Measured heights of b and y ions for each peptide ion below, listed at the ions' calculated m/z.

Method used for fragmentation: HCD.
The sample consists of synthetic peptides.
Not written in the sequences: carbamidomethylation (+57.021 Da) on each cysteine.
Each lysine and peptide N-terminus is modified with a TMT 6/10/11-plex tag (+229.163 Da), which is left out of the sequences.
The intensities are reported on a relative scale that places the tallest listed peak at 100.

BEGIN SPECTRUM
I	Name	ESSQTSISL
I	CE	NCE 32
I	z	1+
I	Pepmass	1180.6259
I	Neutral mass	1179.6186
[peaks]
• moz=219.134, intensity=5, ion=y2
• moz=332.218, intensity=9, ion=y3
• moz=359.213, intensity=68, ion=b1
• moz=419.250, intensity=5, ion=y4
• moz=446.245, intensity=40, ion=b2
• moz=533.277, intensity=43, ion=b3
• moz=661.335, intensity=76, ion=b4
• moz=735.388, intensity=30, ion=y7
• moz=762.383, intensity=59, ion=b5
• moz=822.420, intensity=28, ion=y8
• moz=849.415, intensity=100, ion=b6
• moz=962.499, intensity=31, ion=b7
• moz=1049.531, intensity=11, ion=b8
END SPECTRUM

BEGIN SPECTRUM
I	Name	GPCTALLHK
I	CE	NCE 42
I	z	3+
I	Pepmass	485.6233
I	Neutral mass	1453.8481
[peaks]
• moz=257.171, intensity=47, ion=y2^2+
• moz=287.192, intensity=18, ion=b1
• moz=313.713, intensity=4, ion=y3^2+
• moz=376.276, intensity=100, ion=y1
• moz=384.244, intensity=3, ion=b2
• moz=513.335, intensity=53, ion=y2
• moz=536.313, intensity=1, ion=y7^2+
• moz=544.275, intensity=17, ion=b3
• moz=626.419, intensity=15, ion=y3
• moz=645.323, intensity=33, ion=b4
• moz=716.360, intensity=43, ion=b5
• moz=739.503, intensity=2, ion=y4
• moz=810.540, intensity=1, ion=y5
• moz=829.444, intensity=13, ion=b6
• moz=942.528, intensity=1, ion=b7
END SPECTRUM

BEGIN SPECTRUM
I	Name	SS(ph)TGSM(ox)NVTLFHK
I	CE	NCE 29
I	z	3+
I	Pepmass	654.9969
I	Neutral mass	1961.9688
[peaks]
• moz=257.171, intensity=57, ion=y2^2+
• moz=317.202, intensity=6, ion=b1
• moz=330.705, intensity=31, ion=y3^2+
• moz=376.276, intensity=67, ion=y1
• moz=387.247, intensity=17, ion=y4^2+
• moz=437.771, intensity=19, ion=y5^2+
• moz=484.201, intensity=5, ion=b2
• moz=487.305, intensity=3, ion=y6^2+
• moz=513.335, intensity=100, ion=y2
• moz=544.327, intensity=4, ion=y7^2+
• moz=642.270, intensity=9, ion=b4
• moz=660.403, intensity=78, ion=y3
• moz=729.302, intensity=6, ion=b5
• moz=740.395, intensity=5, ion=y11^2+
• moz=773.487, intensity=31, ion=y4
• moz=794.357, intensity=2, ion=b12^2+
• moz=874.535, intensity=33, ion=y5
• moz=876.337, intensity=6, ion=b6
• moz=990.380, intensity=10, ion=b7
• moz=1089.448, intensity=3, ion=b8
• moz=1303.580, intensity=2, ion=b10
• moz=1450.649, intensity=2, ion=b11
END SPECTRUM

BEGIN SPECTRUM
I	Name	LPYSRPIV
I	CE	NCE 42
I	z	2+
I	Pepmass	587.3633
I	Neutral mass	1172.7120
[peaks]
• moz=118.086, intensity=1, ion=y1
• moz=231.170, intensity=16, ion=y2
• moz=328.223, intensity=20, ion=y3
• moz=343.254, intensity=100, ion=b1
• moz=416.240, intensity=2, ion=y7^2+
• moz=423.755, intensity=23, ion=b5^2+
• moz=440.307, intensity=8, ion=b2
• moz=472.282, intensity=5, ion=b6^2+
• moz=484.324, intensity=4, ion=y4
• moz=528.824, intensity=3, ion=b7^2+
• moz=571.356, intensity=6, ion=y5
• moz=603.370, intensity=23, ion=b3
• moz=690.402, intensity=11, ion=b4
• moz=734.420, intensity=6, ion=y6
• moz=831.472, intensity=63, ion=y7
• moz=846.503, intensity=2, ion=b5
END SPECTRUM

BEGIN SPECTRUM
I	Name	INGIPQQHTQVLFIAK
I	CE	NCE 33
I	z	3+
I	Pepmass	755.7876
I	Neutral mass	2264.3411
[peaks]
• moz=343.254, intensity=10, ion=b1
• moz=376.276, intensity=36, ion=y1
• moz=447.313, intensity=63, ion=y2
• moz=457.297, intensity=6, ion=b2
• moz=514.319, intensity=17, ion=b3
• moz=559.319, intensity=34, ion=b8^2+
• moz=560.397, intensity=47, ion=y3
• moz=609.843, intensity=50, ion=b9^2+
• moz=627.403, intensity=100, ion=b4
• moz=643.395, intensity=9, ion=y9^2+
• moz=673.873, intensity=67, ion=b10^2+
• moz=707.465, intensity=74, ion=y4
• moz=723.407, intensity=69, ion=b11^2+
• moz=771.454, intensity=7, ion=y11^2+
• moz=779.949, intensity=33, ion=b12^2+
• moz=819.980, intensity=13, ion=y12^2+
• moz=820.549, intensity=64, ion=y5
• moz=852.514, intensity=19, ion=b6
• moz=853.483, intensity=17, ion=b13^2+
• moz=910.025, intensity=3, ion=b14^2+
• moz=919.618, intensity=26, ion=y6
• moz=945.544, intensity=3, ion=b15^2+
• moz=962.054, intensity=1, ion=y15^2+
• moz=980.573, intensity=31, ion=b7
• moz=1047.676, intensity=19, ion=y7
• moz=1117.632, intensity=3, ion=b8
• moz=1148.724, intensity=16, ion=y8
• moz=1285.783, intensity=4, ion=y9
END SPECTRUM

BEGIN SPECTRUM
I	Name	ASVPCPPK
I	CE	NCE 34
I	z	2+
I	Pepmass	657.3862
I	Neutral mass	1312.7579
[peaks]
• moz=301.207, intensity=24, ion=b1
• moz=376.276, intensity=24, ion=y1
• moz=388.239, intensity=59, ion=b2
• moz=414.236, intensity=5, ion=y5^2+
• moz=463.770, intensity=2, ion=y6^2+
• moz=473.328, intensity=12, ion=y2
• moz=487.308, intensity=100, ion=b3
• moz=570.381, intensity=91, ion=y3
• moz=584.361, intensity=2, ion=b4
• moz=730.412, intensity=8, ion=y4
• moz=744.391, intensity=18, ion=b5
• moz=827.465, intensity=63, ion=y5
• moz=926.533, intensity=3, ion=y6
• moz=1013.565, intensity=5, ion=y7
END SPECTRUM

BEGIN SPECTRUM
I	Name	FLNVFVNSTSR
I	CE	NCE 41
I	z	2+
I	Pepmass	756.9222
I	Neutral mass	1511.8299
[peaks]
• moz=175.119, intensity=84, ion=y1
• moz=262.151, intensity=13, ion=y2
• moz=363.199, intensity=9, ion=y3
• moz=377.239, intensity=79, ion=b1
• moz=450.231, intensity=15, ion=y4
• moz=490.323, intensity=36, ion=b2
• moz=564.274, intensity=14, ion=y5
• moz=604.366, intensity=100, ion=b3
• moz=663.342, intensity=13, ion=y6
• moz=703.434, intensity=83, ion=b4
• moz=810.410, intensity=22, ion=y7
• moz=850.502, intensity=54, ion=b5
• moz=909.479, intensity=12, ion=y8
• moz=949.571, intensity=13, ion=b6
• moz=1023.522, intensity=24, ion=y9
• moz=1063.614, intensity=5, ion=b7
• moz=1136.606, intensity=25, ion=y10
• moz=1150.646, intensity=2, ion=b8
END SPECTRUM

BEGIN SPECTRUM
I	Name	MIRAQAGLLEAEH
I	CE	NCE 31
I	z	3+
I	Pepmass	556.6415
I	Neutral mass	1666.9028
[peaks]
• moz=156.077, intensity=98, ion=y1
• moz=285.119, intensity=7, ion=y2
• moz=315.702, intensity=2, ion=b3^2+
• moz=356.156, intensity=7, ion=y3
• moz=361.211, intensity=1, ion=b1
• moz=479.279, intensity=2, ion=b7^2+
• moz=485.199, intensity=2, ion=y4
• moz=535.821, intensity=14, ion=b8^2+
• moz=592.363, intensity=20, ion=b9^2+
• moz=598.283, intensity=2, ion=y5
• moz=656.884, intensity=75, ion=b10^2+
• moz=692.403, intensity=57, ion=b11^2+
• moz=756.924, intensity=100, ion=b12^2+
• moz=768.389, intensity=2, ion=y7
• moz=839.426, intensity=1, ion=y8
• moz=1070.634, intensity=2, ion=b8
• moz=1183.718, intensity=1, ion=b9
END SPECTRUM

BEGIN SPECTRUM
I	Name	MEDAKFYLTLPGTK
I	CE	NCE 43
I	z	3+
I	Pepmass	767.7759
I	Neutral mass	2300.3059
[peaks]
• moz=316.202, intensity=3, ion=y4^2+
• moz=361.211, intensity=12, ion=b1
• moz=376.276, intensity=25, ion=y1
• moz=490.253, intensity=10, ion=b2
• moz=517.291, intensity=20, ion=b5^2+
• moz=534.345, intensity=20, ion=y3
• moz=590.825, intensity=27, ion=b6^2+
• moz=605.280, intensity=41, ion=b3
• moz=631.398, intensity=100, ion=y4
• moz=672.357, intensity=34, ion=b7^2+
• moz=676.317, intensity=10, ion=b4
• moz=728.899, intensity=15, ion=b8^2+
• moz=744.482, intensity=9, ion=y5
• moz=779.423, intensity=8, ion=b9^2+
• moz=835.965, intensity=1, ion=b10^2+
• moz=845.529, intensity=6, ion=y6
• moz=849.024, intensity=1, ion=y11^2+
• moz=958.613, intensity=3, ion=y7
• moz=1033.575, intensity=4, ion=b5
• moz=1121.677, intensity=1, ion=y8
• moz=1180.644, intensity=2, ion=b6
• moz=1343.707, intensity=2, ion=b7
END SPECTRUM

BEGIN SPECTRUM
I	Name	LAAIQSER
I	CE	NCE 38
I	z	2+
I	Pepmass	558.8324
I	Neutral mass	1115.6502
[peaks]
• moz=175.119, intensity=100, ion=y1
• moz=304.162, intensity=5, ion=y2
• moz=343.254, intensity=31, ion=b1
• moz=391.194, intensity=6, ion=y3
• moz=414.291, intensity=28, ion=b2
• moz=485.328, intensity=68, ion=b3
• moz=519.252, intensity=5, ion=y4
• moz=598.413, intensity=45, ion=b4
• moz=632.336, intensity=8, ion=y5
• moz=703.373, intensity=18, ion=y6
• moz=726.471, intensity=22, ion=b5
• moz=774.410, intensity=35, ion=y7
• moz=813.503, intensity=12, ion=b6
• moz=942.546, intensity=14, ion=b7
END SPECTRUM

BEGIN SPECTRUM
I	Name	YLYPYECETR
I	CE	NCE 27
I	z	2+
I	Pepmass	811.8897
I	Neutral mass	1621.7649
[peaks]
• moz=175.119, intensity=21, ion=y1
• moz=276.167, intensity=73, ion=y2
• moz=393.234, intensity=63, ion=b1
• moz=405.209, intensity=3, ion=y3
• moz=506.318, intensity=71, ion=b2
• moz=565.240, intensity=29, ion=y4
• moz=669.381, intensity=100, ion=b3
• moz=694.282, intensity=3, ion=y5
• moz=857.346, intensity=4, ion=y6
• moz=929.497, intensity=9, ion=b5
• moz=954.399, intensity=77, ion=y7
• moz=1058.540, intensity=18, ion=b6
• moz=1117.462, intensity=35, ion=y8
• moz=1230.546, intensity=29, ion=y9
• moz=1347.613, intensity=22, ion=b8
• moz=1448.661, intensity=4, ion=b9
END SPECTRUM